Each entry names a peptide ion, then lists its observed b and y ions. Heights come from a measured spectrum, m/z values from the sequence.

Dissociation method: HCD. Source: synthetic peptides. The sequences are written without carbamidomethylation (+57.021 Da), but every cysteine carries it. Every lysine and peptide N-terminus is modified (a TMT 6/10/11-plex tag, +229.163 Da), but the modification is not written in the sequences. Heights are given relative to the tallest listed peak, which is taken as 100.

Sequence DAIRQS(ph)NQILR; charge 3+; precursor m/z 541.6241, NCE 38
mz[175.119]=100 = y1+
mz[288.203]=22 = y2+
mz[343.213]=40 = b4++
mz[345.197]=25 = b1+
mz[401.287]=15 = y3+
mz[407.243]=12 = b5++
mz[416.234]=45 = b2+
mz[529.318]=37 = b3+
mz[547.763]=3 = b7++
mz[611.793]=14 = b8++
mz[639.838]=4 = y10++
mz[643.389]=23 = y5+
mz[724.877]=3 = b10++

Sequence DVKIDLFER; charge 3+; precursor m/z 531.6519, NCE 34
mz[175.119]=44 = y1+
mz[226.119]=1 = y3++
mz[304.162]=2 = y2+
mz[345.197]=14 = b1+
mz[401.265]=12 = b3++
mz[444.266]=3 = b2+
mz[451.230]=3 = y3+
mz[457.807]=5 = b4++
mz[515.321]=100 = b5++
mz[564.314]=42 = y4+
mz[571.863]=33 = b6++
mz[575.345]=4 = y7++
mz[624.879]=21 = y8++
mz[645.397]=21 = b7++
mz[679.341]=5 = y5+
mz[709.918]=27 = b8++
mz[792.425]=3 = y6+

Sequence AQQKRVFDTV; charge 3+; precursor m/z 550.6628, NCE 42
mz[118.086]=36 = y1+
mz[219.134]=46 = y2+
mz[301.207]=100 = b1+
mz[429.266]=74 = b2+
mz[457.795]=90 = b4++
mz[535.845]=6 = b5++
mz[547.332]=4 = y7++
mz[557.324]=26 = b3+
mz[611.361]=6 = y8++
mz[675.391]=12 = y9++
mz[716.427]=6 = b8++

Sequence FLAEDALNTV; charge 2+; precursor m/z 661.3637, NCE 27
mz[118.086]=5 = y1+
mz[219.134]=89 = y2+
mz[333.177]=22 = y3+
mz[377.239]=8 = b1+
mz[490.323]=8 = b2+
mz[561.360]=16 = b3+
mz[690.402]=14 = b4+
mz[805.429]=49 = b5+
mz[876.466]=100 = b6+
mz[989.551]=58 = b7+
mz[1103.593]=16 = b8+

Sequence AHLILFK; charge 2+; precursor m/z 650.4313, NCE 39
mz[301.207]=28 = b1+
mz[376.276]=100 = y1+
mz[438.266]=32 = b2+
mz[523.344]=25 = y2+
mz[551.350]=25 = b3+
mz[636.428]=24 = y3+
mz[664.434]=20 = b4+
mz[749.512]=20 = y4+
mz[777.518]=7 = b5+
mz[862.596]=13 = y5+
mz[924.587]=6 = b6+
mz[999.655]=5 = y6+

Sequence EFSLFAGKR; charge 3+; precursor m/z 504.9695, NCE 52
mz[175.119]=64 = y1+
mz[330.721]=3 = y4++
mz[359.213]=100 = b1+
mz[404.256]=3 = y5++
mz[460.798]=1 = y6++
mz[506.281]=60 = b2+
mz[577.848]=1 = y8++
mz[589.398]=2 = y3+
mz[593.313]=80 = b3+
mz[660.435]=5 = y4+
mz[706.397]=18 = b4+
mz[807.504]=6 = y5+
mz[853.466]=5 = b5+
mz[920.588]=1 = y6+
mz[924.503]=2 = b6+
mz[1007.620]=2 = y7+
mz[1154.688]=1 = y8+

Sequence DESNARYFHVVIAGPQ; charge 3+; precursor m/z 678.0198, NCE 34
mz[147.076]=24 = y1+
mz[244.129]=96 = y2+
mz[301.151]=30 = y3+
mz[345.197]=7 = b1+
mz[372.188]=7 = y4+
mz[451.730]=3 = b6++
mz[474.240]=6 = b2+
mz[485.272]=2 = y5+
mz[533.262]=3 = b7++
mz[606.796]=21 = b8++
mz[675.315]=100 = b4+
mz[724.860]=57 = b10++
mz[774.394]=45 = b11++
mz[830.936]=14 = b12++
mz[866.454]=6 = b13++
mz[894.965]=5 = b14++

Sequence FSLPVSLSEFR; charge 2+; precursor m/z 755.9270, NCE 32
mz[175.119]=30 = y1+
mz[322.187]=77 = y2+
mz[377.239]=38 = b1+
mz[451.230]=2 = y3+
mz[464.271]=47 = b2+
mz[467.753]=2 = y8++
mz[538.262]=5 = y4+
mz[577.355]=74 = b3+
mz[651.346]=4 = y5+
mz[674.407]=4 = b4+
mz[738.378]=10 = y6+
mz[773.476]=23 = b5+
mz[837.446]=3 = y7+
mz[860.508]=18 = b6+
mz[934.499]=100 = y8+
mz[973.592]=11 = b7+
mz[1047.583]=20 = y9+
mz[1060.624]=11 = b8+
mz[1134.615]=49 = y10+
mz[1189.667]=42 = b9+
mz[1336.735]=12 = b10+

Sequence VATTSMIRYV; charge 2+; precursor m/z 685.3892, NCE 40
mz[118.086]=3 = y1+
mz[281.150]=19 = y2+
mz[329.239]=87 = b1+
mz[400.276]=39 = b2+
mz[437.251]=12 = y3+
mz[501.323]=28 = b3+
mz[545.318]=46 = b8++
mz[550.335]=7 = y4+
mz[602.371]=30 = b4+
mz[626.850]=8 = b9++
mz[681.375]=8 = y5+
mz[689.403]=100 = b5+
mz[768.407]=9 = y6+
mz[820.444]=72 = b6+
mz[869.455]=15 = y7+
mz[933.528]=23 = b7+
mz[970.503]=24 = y8+
mz[1041.540]=64 = y9+

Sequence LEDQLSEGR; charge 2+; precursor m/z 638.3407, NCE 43
mz[175.119]=54 = y1+
mz[232.140]=100 = y2+
mz[343.254]=30 = b1+
mz[361.183]=8 = y3+
mz[448.215]=11 = y4+
mz[472.297]=23 = b2+
mz[561.299]=6 = y5+
mz[587.324]=61 = b3+
mz[689.358]=34 = y6+
mz[715.382]=34 = b4+
mz[804.385]=8 = y7+
mz[828.466]=8 = b5+
mz[915.498]=4 = b6+
mz[933.427]=6 = y8+
mz[1044.541]=2 = b7+

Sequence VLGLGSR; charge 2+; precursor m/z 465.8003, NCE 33
mz[175.119]=91 = y1+
mz[262.151]=5 = y2+
mz[319.172]=7 = y3+
mz[329.239]=86 = b1+
mz[432.257]=5 = y4+
mz[442.323]=33 = b2+
mz[489.278]=47 = y5+
mz[499.344]=76 = b3+
mz[602.362]=100 = y6+
mz[612.428]=70 = b4+
mz[669.450]=81 = b5+
mz[756.482]=46 = b6+

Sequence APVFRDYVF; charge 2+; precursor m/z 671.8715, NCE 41
mz[166.086]=13 = y1+
mz[265.155]=2 = y2+
mz[301.207]=61 = b1+
mz[398.260]=10 = b2+
mz[400.753]=12 = b5++
mz[458.266]=67 = b6++
mz[497.328]=76 = b3+
mz[539.798]=10 = b7++
mz[589.332]=7 = b8++
mz[644.397]=34 = b4+
mz[699.346]=10 = y5+
mz[846.414]=11 = y6+
mz[915.525]=3 = b6+
mz[945.483]=10 = y7+
mz[1042.536]=100 = y8+

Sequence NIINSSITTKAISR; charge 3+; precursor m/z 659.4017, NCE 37
mz[175.119]=100 = y1+
mz[262.151]=12 = y2+
mz[344.213]=62 = b1+
mz[375.235]=8 = y3+
mz[446.272]=15 = y4+
mz[452.793]=8 = y6++
mz[457.297]=69 = b2+
mz[503.316]=19 = y7++
mz[570.381]=50 = b3+
mz[603.374]=8 = y9++
mz[646.890]=12 = y10++
mz[684.424]=27 = b4+
mz[703.912]=31 = y11++
mz[760.454]=54 = y12++
mz[765.966]=31 = b10++
mz[771.456]=19 = b5+
mz[801.485]=38 = b11++
mz[816.996]=27 = y13++
mz[858.027]=15 = b12++
mz[858.488]=35 = b6+
mz[901.543]=46 = b13++
mz[904.578]=8 = y6+
mz[971.572]=12 = b7+
mz[1005.625]=23 = y7+